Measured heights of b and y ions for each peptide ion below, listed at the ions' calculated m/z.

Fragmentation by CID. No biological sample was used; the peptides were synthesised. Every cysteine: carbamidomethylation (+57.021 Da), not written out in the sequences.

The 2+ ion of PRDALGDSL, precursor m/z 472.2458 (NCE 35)
	219.134, 33 y2
	254.161, 4 b2
	334.161, 3 y3
	363.182, 23 b7^2
	369.188, 3 b3
	391.182, 4 y4
	406.698, 100 b8^2
	440.225, 26 b4
	504.266, 6 y5
	553.309, 43 b5
	610.331, 14 b6
	690.330, 1 y7
	725.358, 58 b7
	812.390, 22 b8

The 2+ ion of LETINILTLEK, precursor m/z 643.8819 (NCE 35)
	243.134, 22 b2
	276.155, 3 y2
	344.182, 9 b3
	389.239, 8 y3
	457.266, 5 b4
	472.295, 2 y8^2
	490.287, 48 y4
	522.819, 8 y9^2
	571.309, 5 b5
	587.340, 16 y10^2
	603.371, 33 y5
	684.393, 9 b6
	716.455, 11 y6
	797.477, 15 b7
	830.498, 49 y7
	898.524, 5 b8
	943.582, 18 y8
	1011.608, 2 b9
	1044.630, 100 y9
	1140.651, 7 b10
	1173.672, 2 y10

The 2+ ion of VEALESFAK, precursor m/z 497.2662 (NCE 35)
	229.118, 33 b2
	300.155, 12 b3
	365.218, 2 y3
	413.239, 5 b4
	447.732, 1 y8^2
	452.250, 8 y4
	542.282, 3 b5
	581.293, 19 y5
	694.377, 18 y6
	765.414, 100 y7
	847.420, 1 b8
	894.457, 7 y8

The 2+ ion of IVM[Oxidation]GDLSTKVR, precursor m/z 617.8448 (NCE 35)
	213.160, 4 b2
	274.187, 4 y2
	360.195, 7 b3
	402.282, 4 y3
	503.330, 9 y4
	511.769, 100 y9^2
	532.244, 9 b5
	561.303, 40 y10^2
	590.362, 20 y5
	645.328, 2 b6
	703.446, 24 y6
	818.473, 7 y7
	875.495, 42 y8
	1022.530, 27 y9
	1060.571, 4 b10

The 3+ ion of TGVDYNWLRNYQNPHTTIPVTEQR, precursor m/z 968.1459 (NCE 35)
	303.178, 9 y2
	373.172, 2 b4
	522.788, 1 y9^2
	533.268, 4 y4
	536.235, 1 b5
	553.275, 1 b9^2
	591.317, 4 y10^2
	610.296, 1 b10^2
	632.336, 5 y5
	639.844, 11 y11^2
	650.278, 1 b6
	691.828, 2 b11^2
	696.865, 2 y12^2
	729.389, 100 y6
	755.857, 3 b12^2
	760.894, 2 y13^2
	812.879, 4 b13^2
	836.357, 3 b7
	842.473, 18 y7
	861.405, 6 b14^2
	899.448, 7 y15^2
	929.935, 23 b15^2
	943.521, 38 y8
	949.441, 9 b8
	977.498, 5 y16^2
	980.458, 9 b16^2
	1030.982, 12 b17^2
	1034.040, 9 y17^2
	1044.568, 47 y9
	1087.524, 27 b18^2
	1105.542, 7 b9
	1127.080, 10 y18^2
	1181.627, 11 y10
	1184.101, 8 y19^2
	1185.585, 6 b20^2
	1219.585, 5 b10
	1236.109, 3 b21^2
	1265.633, 6 y20^2
	1278.680, 18 y11
	1300.630, 19 b22^2
	1323.146, 6 y21^2
	1364.659, 4 b23^2
	1382.649, 6 b11
	1392.723, 4 y12
	1510.707, 11 b12
	1624.750, 29 b13

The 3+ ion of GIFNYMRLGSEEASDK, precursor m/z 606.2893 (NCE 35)
	262.140, 3 y2
	318.181, 3 b3
	349.172, 3 y3
	383.167, 2 y7^2
	420.209, 5 y4
	432.224, 3 b4
	441.718, 5 b7^2
	468.219, 1 y9^2
	498.260, 8 b8^2
	526.771, 15 b9^2
	546.270, 9 y10^2
	549.251, 45 y5
	570.287, 9 b10^2
	595.287, 11 b5
	611.790, 2 y11^2
	634.808, 2 b11^2
	678.294, 6 y6
	693.322, 17 y12^2
	699.330, 6 b12^2
	726.328, 3 b6
	734.848, 6 b13^2
	750.343, 26 y13^2
	765.326, 12 y7
	778.364, 4 b14^2
	822.348, 9 y8
	823.878, 100 y14^2
	835.878, 3 b15^2
	882.429, 3 b7
	935.432, 4 y9

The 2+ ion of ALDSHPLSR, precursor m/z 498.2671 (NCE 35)
	175.119, 12 y1
	185.128, 6 b2
	236.648, 2 y4^2
	262.151, 4 y2
	300.155, 4 b3
	305.177, 7 y5^2
	311.153, 2 b6^2
	348.693, 23 y6^2
	375.235, 4 y3
	387.187, 5 b4
	406.206, 39 y7^2
	411.211, 4 b8^2
	462.749, 21 y8^2
	472.288, 100 y4
	524.246, 26 b5
	609.347, 17 y5
	621.299, 2 b6
	696.379, 12 y6
	734.383, 4 b7
	811.406, 24 y7
	821.415, 9 b8